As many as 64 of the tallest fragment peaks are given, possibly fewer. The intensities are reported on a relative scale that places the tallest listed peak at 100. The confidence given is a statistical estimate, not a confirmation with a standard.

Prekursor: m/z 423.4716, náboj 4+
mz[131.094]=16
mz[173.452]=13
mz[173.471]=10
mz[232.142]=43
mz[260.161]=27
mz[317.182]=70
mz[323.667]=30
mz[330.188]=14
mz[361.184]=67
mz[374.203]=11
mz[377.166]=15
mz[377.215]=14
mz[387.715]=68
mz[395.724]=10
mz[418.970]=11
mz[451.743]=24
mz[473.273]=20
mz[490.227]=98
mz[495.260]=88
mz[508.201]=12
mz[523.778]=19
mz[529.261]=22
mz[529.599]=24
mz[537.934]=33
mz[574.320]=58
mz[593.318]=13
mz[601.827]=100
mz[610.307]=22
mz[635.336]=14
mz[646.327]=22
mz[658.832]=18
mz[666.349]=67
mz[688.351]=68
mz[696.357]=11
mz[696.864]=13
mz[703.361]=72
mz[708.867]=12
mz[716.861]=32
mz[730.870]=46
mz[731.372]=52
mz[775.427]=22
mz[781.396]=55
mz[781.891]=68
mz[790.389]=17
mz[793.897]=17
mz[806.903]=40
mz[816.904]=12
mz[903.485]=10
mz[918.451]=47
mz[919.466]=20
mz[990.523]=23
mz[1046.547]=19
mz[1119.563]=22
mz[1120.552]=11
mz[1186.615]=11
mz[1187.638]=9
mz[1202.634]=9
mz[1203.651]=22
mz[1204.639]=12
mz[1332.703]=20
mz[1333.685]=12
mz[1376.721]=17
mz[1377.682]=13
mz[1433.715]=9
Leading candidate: EIGGVTESQKREETK
Estimated confidence: 0.99
Mods: none | Precursor error: +2.3 ppm | Matched intensity: 74% | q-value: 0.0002 | Organism: Mus musculus
Fragment assignments:
131.09 → z1
232.14 → z2
361.18 → z3
490.23 → z4
646.33 → z5
323.67 → z5++
387.72 → z6++
451.74 → z7++
495.26 → z8++
610.31 → z10++
688.35 → z12++
716.86 → z13++
260.16 → c2
317.18 → c3
374.20 → c4
473.27 → c5
574.32 → c6
703.36 → c7
790.39 → c8
918.45 → c9
1046.55 → c10
523.78 → c10++
601.83 → c11++
666.35 → c12++
730.87 → c13++
781.40 → c14++
775.43 → z6+H
903.49 → z7+H
990.52 → z8+H
1119.56 → z9+H
1433.72 → z13+H
731.37 → c13++ 13C
781.89 → c14++ 13C

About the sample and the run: The sample material stems from Mus musculus. Protease used: trypsin. Measured on LTQ Orbitrap Elite (ETD).